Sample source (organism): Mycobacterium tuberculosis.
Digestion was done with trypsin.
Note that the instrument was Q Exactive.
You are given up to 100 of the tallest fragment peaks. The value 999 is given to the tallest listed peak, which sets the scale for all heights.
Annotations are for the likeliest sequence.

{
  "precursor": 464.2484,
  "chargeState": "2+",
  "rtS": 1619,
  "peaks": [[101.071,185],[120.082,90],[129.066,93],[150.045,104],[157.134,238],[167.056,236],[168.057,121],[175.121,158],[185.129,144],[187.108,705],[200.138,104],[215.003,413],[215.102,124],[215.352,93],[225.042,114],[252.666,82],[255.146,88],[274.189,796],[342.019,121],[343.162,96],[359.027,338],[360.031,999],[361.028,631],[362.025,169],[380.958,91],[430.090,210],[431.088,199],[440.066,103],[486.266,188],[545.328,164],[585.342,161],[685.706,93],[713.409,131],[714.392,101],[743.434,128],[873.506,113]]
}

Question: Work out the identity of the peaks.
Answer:
imm Q 101.071
y1+ 175.121
a2+ 187.108
b2+ 215.102
y2+ 274.189
b3+ 343.162
y4+ 486.266
y5+ 585.342

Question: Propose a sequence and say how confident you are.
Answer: DVQVPDVR (confidence 99%)

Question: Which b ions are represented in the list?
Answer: b2 and b3.

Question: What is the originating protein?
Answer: Serine/threonine-protein kinase PknB (pknB, P9WI81), residues 359 to 366.

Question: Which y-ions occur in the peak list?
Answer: y1, y2, y4 and y5.

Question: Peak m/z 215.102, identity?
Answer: It is b2+ at m/z 215.102: the first 2 residues (DV), charge 1+.